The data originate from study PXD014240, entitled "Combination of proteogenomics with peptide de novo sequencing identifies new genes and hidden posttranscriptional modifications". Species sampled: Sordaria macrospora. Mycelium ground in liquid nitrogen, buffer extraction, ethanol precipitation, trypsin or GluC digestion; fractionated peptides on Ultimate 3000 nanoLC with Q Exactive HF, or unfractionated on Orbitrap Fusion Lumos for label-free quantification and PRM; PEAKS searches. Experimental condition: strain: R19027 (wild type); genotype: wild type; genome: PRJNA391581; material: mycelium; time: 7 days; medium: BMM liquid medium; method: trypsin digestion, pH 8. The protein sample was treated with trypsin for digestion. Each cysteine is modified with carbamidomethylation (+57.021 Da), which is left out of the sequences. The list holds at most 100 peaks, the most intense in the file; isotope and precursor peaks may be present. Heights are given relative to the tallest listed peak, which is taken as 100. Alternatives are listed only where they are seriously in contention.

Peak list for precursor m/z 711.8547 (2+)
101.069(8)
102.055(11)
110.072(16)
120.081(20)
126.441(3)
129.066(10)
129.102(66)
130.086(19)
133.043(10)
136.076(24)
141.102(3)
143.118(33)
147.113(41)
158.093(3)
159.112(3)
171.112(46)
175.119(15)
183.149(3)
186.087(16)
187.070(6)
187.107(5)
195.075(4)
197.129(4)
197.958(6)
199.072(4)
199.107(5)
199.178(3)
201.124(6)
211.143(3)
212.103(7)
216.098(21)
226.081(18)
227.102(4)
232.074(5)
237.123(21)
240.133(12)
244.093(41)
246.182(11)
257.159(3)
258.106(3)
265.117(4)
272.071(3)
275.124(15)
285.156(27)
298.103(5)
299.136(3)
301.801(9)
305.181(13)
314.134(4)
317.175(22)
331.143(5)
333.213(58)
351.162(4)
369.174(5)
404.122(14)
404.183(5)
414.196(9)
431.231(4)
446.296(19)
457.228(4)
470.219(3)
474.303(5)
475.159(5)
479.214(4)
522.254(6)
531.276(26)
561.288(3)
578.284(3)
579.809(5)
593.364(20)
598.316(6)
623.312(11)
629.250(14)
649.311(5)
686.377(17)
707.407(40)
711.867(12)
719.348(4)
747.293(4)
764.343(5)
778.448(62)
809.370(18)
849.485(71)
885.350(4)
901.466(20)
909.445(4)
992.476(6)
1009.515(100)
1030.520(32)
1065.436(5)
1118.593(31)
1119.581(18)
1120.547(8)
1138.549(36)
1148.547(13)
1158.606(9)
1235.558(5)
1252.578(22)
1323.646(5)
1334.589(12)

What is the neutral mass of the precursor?
Taking the proton mass 1.00728 off the m/z and then multiplying by 2 gives 1421.695 Da.

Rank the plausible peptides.
VANECAANFISVK
Confidence in the match: confident
Could also be: none

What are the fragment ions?
102.055 immonium E; 120.081 immonium F; 129.102 y1-18; 130.086 y1-17; 133.043 immonium C(cam); 143.118 a2; 147.113 y1; 158.093 int(AN-28); 159.112 int(SV-28); 171.112 b2; 186.087 int(AN); 187.107 int(SV); 201.124 int(IS); 216.098 int(NE-28); 226.081 int(NE-18); 232.074 int(CA); 244.093 int(NE); 246.182 y2; 257.159 a3; 285.156 b3; 333.213 y3; 404.122 int(NEC); 414.196 b4; 446.296 y4; 475.159 int(ANEC); 593.364 y5; 707.407 y6; 778.448 y7; 849.485 y8; 992.476 y9-17; 1009.515 y9; 1120.547 y10-18; 1138.549 y10; 1235.558 y11-17; 1323.646 y12

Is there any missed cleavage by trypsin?
Zero missed sites.